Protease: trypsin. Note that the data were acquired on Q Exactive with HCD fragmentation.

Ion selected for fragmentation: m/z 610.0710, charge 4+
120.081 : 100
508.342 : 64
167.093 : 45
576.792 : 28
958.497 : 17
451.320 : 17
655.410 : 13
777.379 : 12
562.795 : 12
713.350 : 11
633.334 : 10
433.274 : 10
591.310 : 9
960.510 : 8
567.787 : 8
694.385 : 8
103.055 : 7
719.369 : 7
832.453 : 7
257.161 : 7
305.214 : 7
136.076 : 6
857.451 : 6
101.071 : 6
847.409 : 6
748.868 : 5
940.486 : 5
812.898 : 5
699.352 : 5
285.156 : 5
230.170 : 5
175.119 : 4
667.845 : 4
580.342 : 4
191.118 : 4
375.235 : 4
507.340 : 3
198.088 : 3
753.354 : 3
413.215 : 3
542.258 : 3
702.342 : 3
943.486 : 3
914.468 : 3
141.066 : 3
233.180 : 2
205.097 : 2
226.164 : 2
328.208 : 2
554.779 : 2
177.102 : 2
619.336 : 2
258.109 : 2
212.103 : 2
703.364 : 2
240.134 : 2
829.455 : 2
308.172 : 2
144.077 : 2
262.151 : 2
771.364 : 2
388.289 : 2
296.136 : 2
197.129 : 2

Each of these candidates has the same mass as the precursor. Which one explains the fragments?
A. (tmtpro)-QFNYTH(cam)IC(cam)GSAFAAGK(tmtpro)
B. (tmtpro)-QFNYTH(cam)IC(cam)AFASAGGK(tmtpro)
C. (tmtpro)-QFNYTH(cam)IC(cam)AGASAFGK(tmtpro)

Option C. Totals of matched b and y ions: 11 for A, 12 for B and 16 for C.

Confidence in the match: 90%
Peak annotations: 101.071: imm(Q), 120.081: imm(F), 136.076: imm(Y), 177.102: int FG-CO, 205.097: int FG, 226.164: y1++, 296.136: int TH(cam), 305.214: intact tag, 308.172: int H(cam)I, 328.208: y3++, 433.274: b1, 451.320: y1, 508.342: y2, 567.787: b6-H2O++, 576.792: b6++, 580.342: b2, 633.334: b7++, 655.410: y3, 694.385: b3, 713.350: b8++, 748.868: b9++, 777.379: b10++, 812.898: b11++, 829.455: a4, 847.409: b12-H2O++, 857.451: b4, 940.486: b5-H2O, 958.497: b5